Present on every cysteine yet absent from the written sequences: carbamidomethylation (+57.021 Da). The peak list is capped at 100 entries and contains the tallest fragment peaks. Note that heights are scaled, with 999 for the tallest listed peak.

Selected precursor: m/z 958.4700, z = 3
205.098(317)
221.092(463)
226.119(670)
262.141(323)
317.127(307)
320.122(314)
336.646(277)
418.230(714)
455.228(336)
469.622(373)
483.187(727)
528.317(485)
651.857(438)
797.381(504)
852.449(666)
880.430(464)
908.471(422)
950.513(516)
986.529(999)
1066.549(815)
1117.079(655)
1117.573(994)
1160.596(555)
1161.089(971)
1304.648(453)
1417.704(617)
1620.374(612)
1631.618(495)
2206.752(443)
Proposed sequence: YGFDASTCGVITAIDEQSKDIALGVDK - 90%
Formula: C124H197N31O45S; Monoisotopic mass: 2872.3801 Da; Matched intensity: 60%; Bonds covered: 11 of 26; Taxon: Anaerostipes caccae; Precursor neutral mass: 2872.388 Da; Order not fixed by the main ion series: Y1-G2, F3-D4, G9-V10, I11-I14, E16-L23, G24-V25, D26-K27
What each peak is: 205.098 (internal GF) | 221.092 (b2) | 262.141 (y2) | 317.127 (internal CGV) | 320.122 (internal GFD) | 418.230 (y4) | 483.187 (b4) | 651.857 (y12^2) | 908.471 (y17^2) | 986.529 (y19^2) | 1066.549 (y20^2) | 1117.079 (y21^2) | 1117.573 (y21^2 iso1) | 1160.596 (y22^2) | 1161.089 (y22^2 iso1) | 1417.704 (y13)

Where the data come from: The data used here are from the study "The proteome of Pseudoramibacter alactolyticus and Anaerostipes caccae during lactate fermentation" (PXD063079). Species listed for the study: Anaerostipes caccae and Pseudoramibacter alactolyticus. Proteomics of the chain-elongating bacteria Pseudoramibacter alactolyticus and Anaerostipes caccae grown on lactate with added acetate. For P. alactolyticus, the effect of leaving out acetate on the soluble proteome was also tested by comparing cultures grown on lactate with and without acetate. Proteolysis was carried out with trypsin. Data were collected with HCD fragmentation on Q Exactive.